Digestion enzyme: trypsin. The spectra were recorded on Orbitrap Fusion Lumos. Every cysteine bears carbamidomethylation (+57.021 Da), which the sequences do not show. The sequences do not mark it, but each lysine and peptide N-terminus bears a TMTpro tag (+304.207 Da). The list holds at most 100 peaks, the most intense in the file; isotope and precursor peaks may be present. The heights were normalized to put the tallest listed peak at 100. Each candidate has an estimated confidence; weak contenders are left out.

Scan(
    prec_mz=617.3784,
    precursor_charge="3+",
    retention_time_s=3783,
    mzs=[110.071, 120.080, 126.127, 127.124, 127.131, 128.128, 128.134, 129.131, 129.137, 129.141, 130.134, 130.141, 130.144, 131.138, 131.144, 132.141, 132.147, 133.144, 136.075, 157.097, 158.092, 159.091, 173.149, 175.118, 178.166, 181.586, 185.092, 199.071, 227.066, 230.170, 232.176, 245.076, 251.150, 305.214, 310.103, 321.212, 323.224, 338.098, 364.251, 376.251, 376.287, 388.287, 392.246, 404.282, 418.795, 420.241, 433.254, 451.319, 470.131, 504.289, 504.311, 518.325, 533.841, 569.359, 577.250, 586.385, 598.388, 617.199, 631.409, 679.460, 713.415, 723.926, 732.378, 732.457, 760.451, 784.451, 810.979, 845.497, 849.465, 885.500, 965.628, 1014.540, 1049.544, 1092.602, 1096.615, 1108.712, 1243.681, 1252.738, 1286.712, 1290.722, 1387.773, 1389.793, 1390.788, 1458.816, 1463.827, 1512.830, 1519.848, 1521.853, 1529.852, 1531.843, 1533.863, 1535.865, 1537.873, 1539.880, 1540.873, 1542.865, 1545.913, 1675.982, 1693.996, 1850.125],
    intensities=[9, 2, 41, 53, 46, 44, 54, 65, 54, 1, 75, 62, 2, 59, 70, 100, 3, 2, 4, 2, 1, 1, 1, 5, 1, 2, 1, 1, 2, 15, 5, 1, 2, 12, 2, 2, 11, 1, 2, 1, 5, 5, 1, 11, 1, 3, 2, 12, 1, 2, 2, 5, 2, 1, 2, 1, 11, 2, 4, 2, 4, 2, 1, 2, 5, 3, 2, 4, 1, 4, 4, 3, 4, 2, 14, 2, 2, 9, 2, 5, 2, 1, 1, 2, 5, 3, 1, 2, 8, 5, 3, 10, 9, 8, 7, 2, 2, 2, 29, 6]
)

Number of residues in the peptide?
Peptide length = 8 residues.

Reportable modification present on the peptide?
No reportable modification.

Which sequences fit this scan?
VKETADFK
Estimated probability: 99%
Other candidates: none found

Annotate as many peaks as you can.
m/z 120.08: imm(F)
m/z 126.13: tag reporter
m/z 127.12: tag reporter
m/z 127.13: tag reporter
m/z 128.13: tag reporter
m/z 128.13: tag reporter
m/z 129.13: tag reporter
m/z 129.14: tag reporter
m/z 129.14: tag reporter
m/z 130.13: tag reporter
m/z 130.14: tag reporter
m/z 130.14: tag reporter
m/z 131.14: tag reporter
m/z 131.14: tag reporter
m/z 132.14: tag reporter
m/z 132.15: tag reporter
m/z 133.14: tag reporter
m/z 305.21: intact tag
m/z 376.29: a1
m/z 404.28: b1
m/z 418.80: b2^2
m/z 451.32: y1
m/z 533.84: b4^2
m/z 569.36: b5^2
m/z 598.39: y2
m/z 713.42: y3
m/z 723.93: y7^2
m/z 784.45: y4
m/z 885.50: y5
m/z 965.63: b3
m/z 1014.54: y6
m/z 1252.74: b6
m/z 1850.13: precursor